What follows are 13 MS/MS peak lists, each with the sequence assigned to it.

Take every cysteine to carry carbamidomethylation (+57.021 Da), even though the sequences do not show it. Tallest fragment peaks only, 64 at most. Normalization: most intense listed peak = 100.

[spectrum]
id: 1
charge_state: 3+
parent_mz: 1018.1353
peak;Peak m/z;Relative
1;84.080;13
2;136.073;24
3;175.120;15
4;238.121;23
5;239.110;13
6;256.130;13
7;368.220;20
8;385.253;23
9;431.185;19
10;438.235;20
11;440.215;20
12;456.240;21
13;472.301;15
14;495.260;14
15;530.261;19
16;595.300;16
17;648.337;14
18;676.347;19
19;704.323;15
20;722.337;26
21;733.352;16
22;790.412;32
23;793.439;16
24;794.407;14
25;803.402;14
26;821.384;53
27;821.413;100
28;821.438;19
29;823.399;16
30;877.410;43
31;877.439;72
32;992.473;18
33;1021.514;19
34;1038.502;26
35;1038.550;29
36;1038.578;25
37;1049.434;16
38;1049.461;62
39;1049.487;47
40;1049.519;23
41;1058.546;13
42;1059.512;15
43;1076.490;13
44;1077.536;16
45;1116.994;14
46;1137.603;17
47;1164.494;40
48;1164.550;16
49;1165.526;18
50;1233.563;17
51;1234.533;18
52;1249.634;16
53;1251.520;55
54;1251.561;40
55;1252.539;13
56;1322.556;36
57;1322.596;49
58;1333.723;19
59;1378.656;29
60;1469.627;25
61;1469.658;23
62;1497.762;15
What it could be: {"KYSDVEVPASVTGYSFASDGDSGTCSPLR": "90%"}
Chemical formula: C130H198N34O49S | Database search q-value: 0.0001
Ions assigned: 84.080 (imm(K-NH3)); 136.073 (imm(Y)); 175.120 (y1); 256.130 (int(PAS)); 385.253 (y3); 456.240 (int(PASVT)); 495.260 (b9 2+); 530.261 (b10-NH3 2+); 704.323 (b6-H2O); 722.337 (b6); 733.352 (y6); 803.402 (b7-H2O); 821.413 (b7); 877.410 (y8); 1049.461 (y10); 1059.512 (b10-NH3); 1164.494 (y11); 1251.520 (y12); 1322.556 (y13); 1469.627 (y14)

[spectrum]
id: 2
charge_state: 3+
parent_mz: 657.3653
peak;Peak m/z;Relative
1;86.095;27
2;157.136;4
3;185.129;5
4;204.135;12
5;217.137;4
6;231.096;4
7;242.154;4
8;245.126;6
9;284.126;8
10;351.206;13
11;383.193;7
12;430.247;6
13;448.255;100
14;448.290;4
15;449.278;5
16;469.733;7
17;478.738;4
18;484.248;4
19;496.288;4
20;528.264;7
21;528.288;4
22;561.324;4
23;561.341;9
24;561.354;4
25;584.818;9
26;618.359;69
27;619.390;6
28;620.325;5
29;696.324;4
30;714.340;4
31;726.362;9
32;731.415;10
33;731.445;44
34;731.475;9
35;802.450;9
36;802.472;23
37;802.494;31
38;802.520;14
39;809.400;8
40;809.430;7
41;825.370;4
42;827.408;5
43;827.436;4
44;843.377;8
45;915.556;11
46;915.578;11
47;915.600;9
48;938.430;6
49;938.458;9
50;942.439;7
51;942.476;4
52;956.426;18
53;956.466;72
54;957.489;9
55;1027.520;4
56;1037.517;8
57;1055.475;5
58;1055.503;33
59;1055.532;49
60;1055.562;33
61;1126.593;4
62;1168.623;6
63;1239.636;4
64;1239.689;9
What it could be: {"LPGEVTETEVIALGLPFGK": "98%"}
Chemical formula: C91H148N20O28 | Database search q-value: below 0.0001
Ions assigned: 86.095 (imm(L/I)); 185.129 (int(IA)); 204.135 (y2); 231.096 (int(TE)); 284.126 (int(PGE)); 351.206 (y3); 383.193 (int(PGEV)); 430.247 (y4-H2O); 448.255 (y4); 561.341 (y5); 618.359 (y6); 726.362 (b7); 731.445 (y7); 802.472 (y8); 809.400 (b8-H2O); 827.408 (b8); 915.556 (y9); 938.458 (b9-H2O); 956.466 (b9); 1037.517 (b10-H2O); 1055.532 (b10); 1168.623 (b11); 1239.636 (b12)

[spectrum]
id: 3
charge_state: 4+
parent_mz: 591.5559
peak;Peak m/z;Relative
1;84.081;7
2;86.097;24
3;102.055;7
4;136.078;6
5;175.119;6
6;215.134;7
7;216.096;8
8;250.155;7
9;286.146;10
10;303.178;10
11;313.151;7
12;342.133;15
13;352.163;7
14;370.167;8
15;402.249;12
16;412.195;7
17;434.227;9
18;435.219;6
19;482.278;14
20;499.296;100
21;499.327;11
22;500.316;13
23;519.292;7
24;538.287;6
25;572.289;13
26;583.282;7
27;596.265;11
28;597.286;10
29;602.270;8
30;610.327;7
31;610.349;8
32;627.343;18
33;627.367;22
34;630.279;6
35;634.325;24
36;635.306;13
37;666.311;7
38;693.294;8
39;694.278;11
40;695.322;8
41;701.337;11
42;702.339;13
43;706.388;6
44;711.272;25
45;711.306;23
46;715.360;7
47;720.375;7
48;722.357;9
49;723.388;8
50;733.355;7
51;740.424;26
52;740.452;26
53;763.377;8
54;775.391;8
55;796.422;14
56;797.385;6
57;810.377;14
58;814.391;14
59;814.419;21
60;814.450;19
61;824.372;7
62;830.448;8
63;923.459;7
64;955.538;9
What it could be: {"VKEESQLPGTGGPEDVLQPVQR": "90%"}
Chemical formula: C101H167N29O36 | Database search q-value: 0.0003
Ions assigned: 84.081 (imm(K-NH3)); 86.097 (imm(L/I)); 102.055 (imm(E)); 175.119 (y1); 250.155 (y4 2+); 286.146 (y2-NH3); 303.178 (y2); 313.151 (int(PGTG)); 342.133 (int(PED)); 402.249 (y3); 482.278 (y4-NH3); 499.296 (y4); 610.327 (y5-NH3); 627.367 (y5); 701.337 (b6); 740.452 (y6); 775.391 (y15 2+); 796.422 (b7-H2O); 814.419 (b7)

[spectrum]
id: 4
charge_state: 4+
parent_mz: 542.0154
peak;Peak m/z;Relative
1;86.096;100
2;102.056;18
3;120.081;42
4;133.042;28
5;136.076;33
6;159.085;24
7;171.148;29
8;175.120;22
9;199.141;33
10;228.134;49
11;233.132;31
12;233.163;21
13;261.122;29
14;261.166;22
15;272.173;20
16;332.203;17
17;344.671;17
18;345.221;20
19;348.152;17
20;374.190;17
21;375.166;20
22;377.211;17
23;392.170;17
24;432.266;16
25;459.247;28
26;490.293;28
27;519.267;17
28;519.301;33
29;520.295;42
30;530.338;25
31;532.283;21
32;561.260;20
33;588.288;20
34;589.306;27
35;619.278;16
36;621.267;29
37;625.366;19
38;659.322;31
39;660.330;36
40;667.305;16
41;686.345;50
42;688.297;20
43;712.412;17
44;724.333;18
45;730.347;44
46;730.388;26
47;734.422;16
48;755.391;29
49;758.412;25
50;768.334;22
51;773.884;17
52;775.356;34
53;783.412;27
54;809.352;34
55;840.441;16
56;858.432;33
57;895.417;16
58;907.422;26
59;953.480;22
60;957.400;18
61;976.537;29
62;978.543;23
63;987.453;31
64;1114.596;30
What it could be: {"VVLFALCCNTEQAAEHFR": "90%"}
Chemical formula: C94H145N27O28S2 | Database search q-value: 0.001
Ions assigned: 86.096 (imm(L/I)); 102.056 (imm(E)); 120.081 (imm(F)); 133.042 (imm(C(cam))); 171.148 (a2); 175.120 (y1); 199.141 (b2); 459.247 (y3); 530.338 (b5); 588.288 (y4); 659.322 (y5); 809.352 (y13-H2O 2+); 858.432 (y7); 987.453 (y8)

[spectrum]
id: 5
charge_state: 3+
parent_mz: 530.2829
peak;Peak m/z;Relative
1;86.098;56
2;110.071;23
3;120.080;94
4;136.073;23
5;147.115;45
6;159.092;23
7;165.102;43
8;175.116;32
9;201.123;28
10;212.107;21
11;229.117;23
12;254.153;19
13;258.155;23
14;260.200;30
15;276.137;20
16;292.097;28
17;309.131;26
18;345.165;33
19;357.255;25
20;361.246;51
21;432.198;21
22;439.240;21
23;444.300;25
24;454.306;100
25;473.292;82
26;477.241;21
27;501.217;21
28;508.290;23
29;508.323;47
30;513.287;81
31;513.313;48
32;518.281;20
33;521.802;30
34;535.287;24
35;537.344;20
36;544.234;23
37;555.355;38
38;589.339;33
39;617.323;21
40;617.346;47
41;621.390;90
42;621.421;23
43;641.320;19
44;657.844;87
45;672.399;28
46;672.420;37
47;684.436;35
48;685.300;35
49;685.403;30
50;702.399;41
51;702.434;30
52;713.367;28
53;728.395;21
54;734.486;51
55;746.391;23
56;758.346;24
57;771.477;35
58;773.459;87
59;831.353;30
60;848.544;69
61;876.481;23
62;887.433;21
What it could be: {"CALSSPSLAFTPPIK": "99%"}
Chemical formula: C72H117N17O21S | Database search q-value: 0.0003
Ions assigned: 86.098 (imm(L/I)); 120.080 (imm(F)); 147.115 (y1); 260.200 (y2); 345.165 (b3); 357.255 (y3); 432.198 (b4); 454.306 (y4); 501.217 (b5-H2O); 537.344 (y5-H2O); 555.355 (y5); 685.300 (b7-H2O); 685.403 (y6-NH3); 702.434 (y6); 773.459 (y7); 887.433 (b9)

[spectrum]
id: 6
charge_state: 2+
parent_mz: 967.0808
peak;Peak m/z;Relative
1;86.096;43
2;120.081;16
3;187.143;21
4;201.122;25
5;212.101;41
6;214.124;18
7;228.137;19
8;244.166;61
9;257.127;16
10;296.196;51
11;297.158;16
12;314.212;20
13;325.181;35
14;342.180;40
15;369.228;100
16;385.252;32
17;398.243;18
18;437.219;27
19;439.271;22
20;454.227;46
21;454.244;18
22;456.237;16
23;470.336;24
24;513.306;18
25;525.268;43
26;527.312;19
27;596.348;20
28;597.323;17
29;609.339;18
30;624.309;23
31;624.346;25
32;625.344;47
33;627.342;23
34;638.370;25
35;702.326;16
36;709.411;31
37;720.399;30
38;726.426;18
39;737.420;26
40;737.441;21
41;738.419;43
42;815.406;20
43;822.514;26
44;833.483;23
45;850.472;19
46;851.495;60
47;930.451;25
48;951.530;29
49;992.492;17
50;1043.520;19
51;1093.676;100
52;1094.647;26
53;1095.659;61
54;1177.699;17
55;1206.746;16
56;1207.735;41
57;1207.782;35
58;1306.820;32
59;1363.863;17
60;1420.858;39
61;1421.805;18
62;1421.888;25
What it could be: {"TVLAISRPFISVKFINK": "90%"}
Chemical formula: C92H153N23O22 | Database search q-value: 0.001
Ions assigned: 86.096 (imm(L/I)); 120.081 (imm(F)); 201.122 (b2); 296.196 (b3-H2O); 314.212 (b3); 385.252 (b4); 709.411 (y12-H2O 2+); 1095.659 (y9)

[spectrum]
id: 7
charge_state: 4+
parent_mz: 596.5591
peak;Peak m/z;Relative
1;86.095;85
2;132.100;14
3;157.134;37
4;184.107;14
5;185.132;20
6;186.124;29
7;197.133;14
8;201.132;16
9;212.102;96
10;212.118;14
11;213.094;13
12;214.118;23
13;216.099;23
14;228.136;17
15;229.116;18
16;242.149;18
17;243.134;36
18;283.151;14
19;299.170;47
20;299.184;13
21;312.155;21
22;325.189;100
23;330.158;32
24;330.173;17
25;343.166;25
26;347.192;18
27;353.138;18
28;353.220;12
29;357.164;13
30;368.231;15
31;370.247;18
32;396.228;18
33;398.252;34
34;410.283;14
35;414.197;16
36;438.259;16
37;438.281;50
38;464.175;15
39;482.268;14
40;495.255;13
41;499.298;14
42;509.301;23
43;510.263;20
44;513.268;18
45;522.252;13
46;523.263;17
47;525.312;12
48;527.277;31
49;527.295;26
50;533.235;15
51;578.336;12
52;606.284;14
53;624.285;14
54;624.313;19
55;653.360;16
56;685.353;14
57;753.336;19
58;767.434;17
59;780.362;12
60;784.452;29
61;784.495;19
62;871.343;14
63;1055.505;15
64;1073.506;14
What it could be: {"ALNVEPDGTGLTCSLAPNIISQL": "90%"}
Chemical formula: C102H171N27O36S | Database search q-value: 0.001
Ions assigned: 86.095 (imm(L/I)); 132.100 (y1); 157.134 (a2); 185.132 (b2); 216.099 (int(GTG)); 242.149 (y2-H2O); 243.134 (y2-NH3); 299.170 (b3); 330.158 (y3-NH3); 347.192 (y3); 510.263 (b5-NH3); 527.277 (b5); 653.360 (int(PNIISQ)); 767.434 (y7-NH3); 784.452 (y7)

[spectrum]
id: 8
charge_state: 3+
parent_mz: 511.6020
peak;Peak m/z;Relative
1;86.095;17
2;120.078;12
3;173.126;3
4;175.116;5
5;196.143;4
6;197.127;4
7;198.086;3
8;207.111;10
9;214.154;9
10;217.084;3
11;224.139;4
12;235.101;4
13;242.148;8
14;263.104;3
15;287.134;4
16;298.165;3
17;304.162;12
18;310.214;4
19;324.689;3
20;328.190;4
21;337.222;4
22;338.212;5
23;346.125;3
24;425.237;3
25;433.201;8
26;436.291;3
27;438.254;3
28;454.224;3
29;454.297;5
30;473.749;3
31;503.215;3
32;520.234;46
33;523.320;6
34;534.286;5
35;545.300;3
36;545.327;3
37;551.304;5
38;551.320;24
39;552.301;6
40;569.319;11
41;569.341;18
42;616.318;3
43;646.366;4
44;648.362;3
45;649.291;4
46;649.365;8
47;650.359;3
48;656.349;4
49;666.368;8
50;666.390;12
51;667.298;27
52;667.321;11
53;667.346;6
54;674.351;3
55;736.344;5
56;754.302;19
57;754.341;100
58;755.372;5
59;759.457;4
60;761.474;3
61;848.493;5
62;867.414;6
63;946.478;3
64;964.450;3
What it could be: {"QIIVDPLSFSEER": "99%"}
Chemical formula: C68H109N17O23 | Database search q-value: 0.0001
Ions assigned: 86.095 (imm(L/I)); 120.078 (imm(F)); 175.116 (y1); 214.154 (a2); 224.139 (b2-H2O); 242.148 (b2); 287.134 (y2-NH3); 304.162 (y2); 337.222 (b3-H2O); 338.212 (b3-NH3); 425.237 (int(IVDP)); 433.201 (y3); 436.291 (b4-H2O); 454.297 (b4); 503.215 (y4-NH3); 520.234 (y4); 551.320 (b5-H2O); 552.301 (b5-NH3); 569.319 (b5); 648.362 (b6-H2O); 649.291 (y5-H2O); 649.365 (b6-NH3); 666.390 (b6); 667.298 (y5); 754.341 (y6); 848.493 (b8-H2O); 867.414 (y7); 946.478 (y8-H2O); 964.450 (y8)

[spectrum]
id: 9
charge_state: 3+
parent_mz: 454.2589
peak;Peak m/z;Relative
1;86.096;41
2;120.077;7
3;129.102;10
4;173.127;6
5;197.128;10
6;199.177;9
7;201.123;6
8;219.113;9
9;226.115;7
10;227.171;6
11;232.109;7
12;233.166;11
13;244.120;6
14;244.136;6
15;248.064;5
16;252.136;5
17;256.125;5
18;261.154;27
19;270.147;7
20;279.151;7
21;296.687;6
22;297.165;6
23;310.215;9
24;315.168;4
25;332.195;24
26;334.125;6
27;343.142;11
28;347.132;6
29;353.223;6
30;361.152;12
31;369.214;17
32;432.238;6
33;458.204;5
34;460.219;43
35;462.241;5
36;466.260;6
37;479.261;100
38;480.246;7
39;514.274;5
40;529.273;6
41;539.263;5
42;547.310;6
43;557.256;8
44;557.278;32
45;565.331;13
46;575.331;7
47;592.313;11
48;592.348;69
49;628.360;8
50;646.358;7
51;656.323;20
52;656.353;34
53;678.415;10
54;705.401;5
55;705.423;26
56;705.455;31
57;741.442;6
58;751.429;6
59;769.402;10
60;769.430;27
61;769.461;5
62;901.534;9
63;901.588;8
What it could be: {"LSCVPVLIFANK": "99%"}
Chemical formula: C63H105N15O16S | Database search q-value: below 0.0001
Ions assigned: 86.096 (imm(L/I)); 129.102 (y1-H2O); 173.127 (a2); 197.128 (int(VP)); 201.123 (b2); 219.113 (int(FA)); 261.154 (y2); 310.215 (int(PVL)); 315.168 (y3-NH3); 332.195 (y3); 343.142 (b3-H2O); 353.223 (y6 2+); 361.152 (b3); 460.219 (b4); 462.241 (y4-NH3); 479.261 (y4); 539.263 (b5-H2O); 557.278 (b5); 592.348 (y5); 656.353 (b6); 705.423 (y6); 751.429 (b7-H2O); 769.430 (b7); 901.534 (y8)

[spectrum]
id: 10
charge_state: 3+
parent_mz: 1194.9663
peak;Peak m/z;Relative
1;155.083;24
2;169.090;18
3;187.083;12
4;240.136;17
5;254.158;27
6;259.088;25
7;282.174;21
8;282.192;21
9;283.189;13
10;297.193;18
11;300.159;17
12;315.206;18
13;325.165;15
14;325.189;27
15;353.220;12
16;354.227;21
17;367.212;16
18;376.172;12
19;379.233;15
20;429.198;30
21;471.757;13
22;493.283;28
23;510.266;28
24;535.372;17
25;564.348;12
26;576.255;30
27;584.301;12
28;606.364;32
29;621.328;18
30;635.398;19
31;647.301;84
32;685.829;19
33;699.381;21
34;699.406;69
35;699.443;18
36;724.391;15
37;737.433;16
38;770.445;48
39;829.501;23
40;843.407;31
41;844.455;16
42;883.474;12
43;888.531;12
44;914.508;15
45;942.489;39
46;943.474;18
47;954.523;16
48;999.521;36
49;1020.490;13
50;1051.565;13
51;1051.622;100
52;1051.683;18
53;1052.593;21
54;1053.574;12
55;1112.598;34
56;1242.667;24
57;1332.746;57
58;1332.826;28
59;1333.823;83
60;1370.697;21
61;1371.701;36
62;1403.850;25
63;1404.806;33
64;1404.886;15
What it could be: {"HQYFAPVVGLEEVEAEGAPGVAPALPALAPLSSPAK": "90%"}
Chemical formula: C165H256N40O49 | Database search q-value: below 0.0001
Ions assigned: 240.136 (int(APA)); 297.193 (y3-H2O); 300.159 (int(GLE)); 315.206 (y3); 325.189 (int(APGV)); 353.220 (int(PVVG)); 429.198 (b3); 471.757 (b8 2+); 493.283 (int(PGVAPA)); 576.255 (b4); 621.328 (b11 2+); 647.301 (b5); 685.829 (b12 2+); 699.406 (y7); 770.445 (y8); 843.407 (b7); 942.489 (b8); 999.521 (b9); 1051.622 (y11); 1112.598 (b10); 1332.826 (y14); 1370.697 (b12); 1403.850 (y15)

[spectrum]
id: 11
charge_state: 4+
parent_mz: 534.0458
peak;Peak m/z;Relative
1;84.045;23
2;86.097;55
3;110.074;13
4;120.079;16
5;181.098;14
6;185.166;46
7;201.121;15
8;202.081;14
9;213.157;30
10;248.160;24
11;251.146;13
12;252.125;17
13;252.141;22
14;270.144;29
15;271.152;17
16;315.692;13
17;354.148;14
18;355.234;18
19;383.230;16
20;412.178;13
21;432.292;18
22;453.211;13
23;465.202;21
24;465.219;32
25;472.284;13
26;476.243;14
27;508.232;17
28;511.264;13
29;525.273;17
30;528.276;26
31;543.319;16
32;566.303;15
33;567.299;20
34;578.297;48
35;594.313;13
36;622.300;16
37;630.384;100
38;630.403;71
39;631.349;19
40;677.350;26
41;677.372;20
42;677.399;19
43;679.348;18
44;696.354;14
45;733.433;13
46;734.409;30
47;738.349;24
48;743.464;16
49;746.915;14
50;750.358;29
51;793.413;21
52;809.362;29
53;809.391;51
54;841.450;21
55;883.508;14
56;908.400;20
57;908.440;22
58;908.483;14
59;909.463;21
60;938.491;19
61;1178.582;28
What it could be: {"LVSNNILHNQQELPTALTK": "90%"}
Chemical formula: C93H157N27O30 | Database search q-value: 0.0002
Ions assigned: 84.045 (imm(E-H2O)); 86.097 (imm(L/I)); 110.074 (imm(H)); 185.166 (a2); 213.157 (b2); 248.160 (y2); 270.144 (int(PTA)); 315.692 (y6 2+); 383.230 (int(LPTA)); 528.276 (b5); 567.299 (b10 2+); 630.384 (y6); 631.349 (b11 2+); 743.464 (y7); 746.915 (y13 2+); 908.483 (y16-H2O 2+)

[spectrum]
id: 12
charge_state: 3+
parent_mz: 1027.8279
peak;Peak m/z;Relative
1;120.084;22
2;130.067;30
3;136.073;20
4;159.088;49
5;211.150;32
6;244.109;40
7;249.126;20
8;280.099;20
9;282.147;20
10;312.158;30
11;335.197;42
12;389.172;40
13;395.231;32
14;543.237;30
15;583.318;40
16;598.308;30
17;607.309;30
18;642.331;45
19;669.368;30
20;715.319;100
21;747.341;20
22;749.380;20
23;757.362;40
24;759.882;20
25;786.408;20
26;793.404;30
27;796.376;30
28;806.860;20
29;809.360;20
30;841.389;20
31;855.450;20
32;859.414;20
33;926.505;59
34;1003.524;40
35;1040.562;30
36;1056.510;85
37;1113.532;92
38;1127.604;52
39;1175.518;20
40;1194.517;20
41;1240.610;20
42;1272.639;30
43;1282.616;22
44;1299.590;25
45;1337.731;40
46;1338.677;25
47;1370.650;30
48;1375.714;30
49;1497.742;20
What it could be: {"ERWENPLMGWASTADPLSNMVLTFSTK": "90%"}
Chemical formula: C137H209N35O42S2 | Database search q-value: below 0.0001
Ions assigned: 120.084 (imm(F)); 335.197 (y3); 583.318 (y5); 669.368 (y12 2+); 715.319 (b5); 926.505 (y8); 1040.562 (y9); 1056.510 (b8); 1113.532 (b9); 1127.604 (y10); 1337.731 (y12); 1370.650 (b11)

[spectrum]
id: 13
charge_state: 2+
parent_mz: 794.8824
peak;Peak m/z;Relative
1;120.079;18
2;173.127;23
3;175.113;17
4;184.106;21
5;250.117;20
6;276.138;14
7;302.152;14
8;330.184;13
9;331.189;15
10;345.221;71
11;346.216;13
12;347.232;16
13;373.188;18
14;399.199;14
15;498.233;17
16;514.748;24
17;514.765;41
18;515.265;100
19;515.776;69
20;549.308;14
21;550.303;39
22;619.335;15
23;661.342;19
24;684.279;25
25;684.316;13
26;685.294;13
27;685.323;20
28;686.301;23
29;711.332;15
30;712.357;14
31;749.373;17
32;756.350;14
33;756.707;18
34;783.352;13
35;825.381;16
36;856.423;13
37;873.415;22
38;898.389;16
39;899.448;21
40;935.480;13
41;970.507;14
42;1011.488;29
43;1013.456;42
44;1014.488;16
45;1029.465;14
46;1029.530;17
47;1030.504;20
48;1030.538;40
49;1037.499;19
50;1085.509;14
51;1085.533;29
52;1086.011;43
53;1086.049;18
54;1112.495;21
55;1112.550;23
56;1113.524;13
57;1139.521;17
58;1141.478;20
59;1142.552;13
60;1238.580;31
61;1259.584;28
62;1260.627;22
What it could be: {"FQPPESPSSWTGIR": "90%"}
Chemical formula: C72H105N19O22 | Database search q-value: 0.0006
Ions assigned: 120.079 (imm(F)); 276.138 (b2); 345.221 (y3); 373.188 (b3); 686.301 (b6); 712.357 (y13-H2O 2+); 783.352 (b7)

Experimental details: Organism of origin: Homo sapiens. Shotgun proteome profiling of a human induced pluripotent stem cell line using a long monolithic silica C18 column without prefractionation. Replicate injections were measured to build a protein database; no experimental comparison is designed. The peptides result from digestion with trypsin. The experiment used TripleTOF 5600 as its mass spectrometer.